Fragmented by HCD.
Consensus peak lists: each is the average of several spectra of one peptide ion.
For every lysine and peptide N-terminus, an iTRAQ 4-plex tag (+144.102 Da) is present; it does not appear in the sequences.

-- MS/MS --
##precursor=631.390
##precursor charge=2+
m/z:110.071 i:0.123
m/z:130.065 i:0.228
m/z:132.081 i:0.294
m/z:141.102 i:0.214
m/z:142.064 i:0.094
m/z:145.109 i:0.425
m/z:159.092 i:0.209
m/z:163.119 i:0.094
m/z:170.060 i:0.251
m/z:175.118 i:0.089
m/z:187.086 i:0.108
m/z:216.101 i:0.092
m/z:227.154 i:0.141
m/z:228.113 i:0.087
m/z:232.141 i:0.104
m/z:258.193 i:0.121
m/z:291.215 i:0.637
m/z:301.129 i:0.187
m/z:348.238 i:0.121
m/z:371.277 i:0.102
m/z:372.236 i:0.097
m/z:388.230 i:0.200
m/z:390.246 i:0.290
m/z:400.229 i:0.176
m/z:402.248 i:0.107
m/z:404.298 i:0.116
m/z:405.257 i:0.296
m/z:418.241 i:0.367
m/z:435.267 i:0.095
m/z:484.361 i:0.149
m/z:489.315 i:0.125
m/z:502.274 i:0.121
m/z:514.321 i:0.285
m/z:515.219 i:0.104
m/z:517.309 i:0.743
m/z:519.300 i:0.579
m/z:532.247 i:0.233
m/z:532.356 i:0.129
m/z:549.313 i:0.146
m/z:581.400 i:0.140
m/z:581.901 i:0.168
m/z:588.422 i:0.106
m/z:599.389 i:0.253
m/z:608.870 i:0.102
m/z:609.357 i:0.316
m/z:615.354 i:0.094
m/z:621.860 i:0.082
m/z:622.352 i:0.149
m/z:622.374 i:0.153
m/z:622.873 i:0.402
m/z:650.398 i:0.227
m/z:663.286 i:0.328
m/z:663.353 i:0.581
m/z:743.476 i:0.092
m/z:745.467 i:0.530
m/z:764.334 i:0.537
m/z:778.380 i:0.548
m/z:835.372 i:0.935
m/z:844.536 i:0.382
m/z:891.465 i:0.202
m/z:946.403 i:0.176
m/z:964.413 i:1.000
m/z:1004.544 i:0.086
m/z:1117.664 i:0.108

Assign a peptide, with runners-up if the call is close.
SSVVLLNNK (confidence 99%)

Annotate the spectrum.
517.309 b4+
291.215 y1+
519.300 y3+
745.467 y5+
145.109 cleaved tag
622.873 p-NH3++
844.536 y6+
418.241 b3+
405.257 y2+
390.246 a3+
388.230 y2-NH3+
400.229 b3-H2O+
489.315 a4+
502.274 y3-NH3+
232.141 b1+
615.354 y4-NH3+
743.476 b6+

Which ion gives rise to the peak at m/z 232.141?
Assignment for m/z 232.141: b1+, i.e. the first residue (S), charge 1+.